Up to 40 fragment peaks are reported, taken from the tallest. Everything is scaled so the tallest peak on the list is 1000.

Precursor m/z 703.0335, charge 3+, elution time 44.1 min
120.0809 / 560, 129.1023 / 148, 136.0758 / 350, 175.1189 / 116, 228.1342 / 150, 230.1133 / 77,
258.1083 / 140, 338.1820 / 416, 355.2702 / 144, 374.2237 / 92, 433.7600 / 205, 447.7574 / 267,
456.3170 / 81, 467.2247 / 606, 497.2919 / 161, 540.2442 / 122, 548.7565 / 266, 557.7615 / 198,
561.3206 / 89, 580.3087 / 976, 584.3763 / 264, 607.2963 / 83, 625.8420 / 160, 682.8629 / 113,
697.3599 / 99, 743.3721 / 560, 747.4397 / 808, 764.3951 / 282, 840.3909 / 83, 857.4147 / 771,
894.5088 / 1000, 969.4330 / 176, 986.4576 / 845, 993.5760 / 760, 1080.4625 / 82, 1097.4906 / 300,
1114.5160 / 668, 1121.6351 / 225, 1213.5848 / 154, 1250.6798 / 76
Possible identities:
#1 KLLTQYFVQENYLEYR - secure
Molecular formula: C99H147N23O28
Calculated monoisotopic mass: 2106.0786 Da
Error: +0.0 ppm
Bond coverage: 13 of 15
Interpreted peaks:
120.0809 / 560 (imm. F), 129.1023 / 148 (?), 136.0758 / 350 (imm. Y), 175.1189 / 116 (y1), 228.1342 / 150 (internal VQ), 230.1133 / 77 (internal TQ),
258.1083 / 140 (internal QE), 338.1820 / 416 (y2), 355.2702 / 144 (b3), 374.2237 / 92 (b6(2+)), 433.7600 / 205 (?), 447.7574 / 267 (b7(2+)),
456.3170 / 81 (b4), 467.2247 / 606 (y3), 497.2919 / 161 (b8(2+)), 540.2442 / 122 (internal TQYF), 548.7565 / 266 (y8-H2O(2+)), 557.7615 / 198 (y8(2+)),
561.3206 / 89 (b9(2+)), 580.3087 / 976 (y4), 584.3763 / 264 (b5), 607.2963 / 83 (y9(2+)), 625.8420 / 160 (b10(2+)), 682.8629 / 113 (b11(2+)),
697.3599 / 99 (precursor-NH3(3+)), 743.3721 / 560 (y5), 747.4397 / 808 (b6), 764.3951 / 282 (b12(2+)), 840.3909 / 83 (y6-NH3), 857.4147 / 771 (y6),
894.5088 / 1000 (b7), 969.4330 / 176 (y7-NH3), 986.4576 / 845 (y7), 993.5760 / 760 (b8), 1080.4625 / 82 (?), 1097.4906 / 300 (y8-NH3),
1114.5160 / 668 (y8), 1121.6351 / 225 (b9), 1213.5848 / 154 (y9), 1250.6798 / 76 (b10)

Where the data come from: The sample: run type: standard. Fragmented using HCD. These are synthetic peptides, not a digest.